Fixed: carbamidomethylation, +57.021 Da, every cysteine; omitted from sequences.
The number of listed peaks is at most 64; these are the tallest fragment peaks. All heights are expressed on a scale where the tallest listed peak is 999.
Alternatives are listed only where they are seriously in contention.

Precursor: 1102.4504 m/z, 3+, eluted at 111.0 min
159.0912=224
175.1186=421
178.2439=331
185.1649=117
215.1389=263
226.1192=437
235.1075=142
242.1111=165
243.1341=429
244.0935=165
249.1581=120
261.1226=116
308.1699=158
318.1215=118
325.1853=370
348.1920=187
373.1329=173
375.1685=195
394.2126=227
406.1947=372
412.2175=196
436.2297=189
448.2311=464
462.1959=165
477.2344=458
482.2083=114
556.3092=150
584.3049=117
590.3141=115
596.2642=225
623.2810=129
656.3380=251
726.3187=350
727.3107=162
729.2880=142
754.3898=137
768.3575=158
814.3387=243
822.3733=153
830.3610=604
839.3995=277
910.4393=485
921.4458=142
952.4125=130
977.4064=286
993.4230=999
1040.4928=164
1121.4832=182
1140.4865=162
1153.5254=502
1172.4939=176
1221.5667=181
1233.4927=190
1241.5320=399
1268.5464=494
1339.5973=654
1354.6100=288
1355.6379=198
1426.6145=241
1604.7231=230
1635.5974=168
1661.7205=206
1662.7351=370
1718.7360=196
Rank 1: NIHACLEM[Oxidation]EGYWDDESAFQYSFNCFR (0.90)
Precursor error: -0.9 ppm; From protein: DUF4773 domain-containing protein (g.30319, A0A1B6H059); Protein positions: 165-190; Order not shown by the fragments: N1-A4, L6-E15, S21-F25
Identified fragments: 159.0912 [W immonium], 175.1186 [y1], 436.2297 [b4], 596.2642 [b5], 830.3610 [y6], 993.4230 [y7], 1121.4832 [y8], 1268.5464 [y9], 1339.5973 [y10], 1426.6145 [y11]

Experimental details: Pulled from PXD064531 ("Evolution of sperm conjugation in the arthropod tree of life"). Sample details: organism: Cuerna striata; material: spermatostyles (pooled from several males); extract: SDS-PAGE gel slice, in-gel tryptic digest; fraction: gel slice 2. The proteins were cleaved with trypsin. The mass spectrometer was Orbitrap Fusion Lumos.